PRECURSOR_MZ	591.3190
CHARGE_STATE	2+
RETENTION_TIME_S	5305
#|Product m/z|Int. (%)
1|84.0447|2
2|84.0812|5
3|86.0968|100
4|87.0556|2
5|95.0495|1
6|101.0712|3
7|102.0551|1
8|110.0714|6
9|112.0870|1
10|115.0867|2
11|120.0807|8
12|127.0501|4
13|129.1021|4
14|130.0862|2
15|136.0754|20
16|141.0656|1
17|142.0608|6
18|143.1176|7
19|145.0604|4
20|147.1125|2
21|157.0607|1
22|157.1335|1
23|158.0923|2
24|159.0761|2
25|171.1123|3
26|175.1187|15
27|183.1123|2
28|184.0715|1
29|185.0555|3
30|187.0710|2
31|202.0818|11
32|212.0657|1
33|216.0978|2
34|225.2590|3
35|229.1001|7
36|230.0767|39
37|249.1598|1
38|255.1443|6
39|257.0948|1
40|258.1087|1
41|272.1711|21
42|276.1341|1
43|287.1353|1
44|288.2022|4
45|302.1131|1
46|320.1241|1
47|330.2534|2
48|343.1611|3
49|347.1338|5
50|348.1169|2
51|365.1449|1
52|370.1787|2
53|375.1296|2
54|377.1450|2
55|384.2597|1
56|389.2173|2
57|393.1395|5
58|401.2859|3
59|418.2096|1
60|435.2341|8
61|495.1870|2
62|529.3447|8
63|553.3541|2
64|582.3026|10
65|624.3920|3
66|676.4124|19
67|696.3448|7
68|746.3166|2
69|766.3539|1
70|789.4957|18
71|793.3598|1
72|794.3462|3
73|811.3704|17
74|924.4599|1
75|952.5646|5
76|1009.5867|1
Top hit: [Carbamidomethyl]-DGYLFQLLR (leaning, 75%); alternatively D[Carbamidomethyl]GYLFQLLR (doubtful, 10%)
Protein: Histidine-rich glycoprotein (HRG, P04196)
Interpreted peaks, taking the likeliest candidate:
84.0447  immonium Q-NH3
86.0968  immonium L/I
101.0712  immonium Q
112.0870  immonium R-NH3
120.0807  immonium F
136.0754  immonium Y
145.0604  a1
158.0923  y1-NH3
175.1187  y1
202.0818  a2
212.0657  b2-H2O
230.0767  b2
276.1341  internal FQ
288.2022  y2
365.1449  a3
375.1296  b3-H2O
384.2597  y3-NH3
389.2173  internal LFQ
393.1395  b3
401.2859  y3
529.3447  y4
676.4124  y5
789.4957  y6
952.5646  y7
1009.5867  y8

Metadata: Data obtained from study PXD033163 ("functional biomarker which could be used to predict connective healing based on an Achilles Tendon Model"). The sample derives from Homo sapiens. Proteins were cut into peptides with trypsin. The fragments were produced by HCD.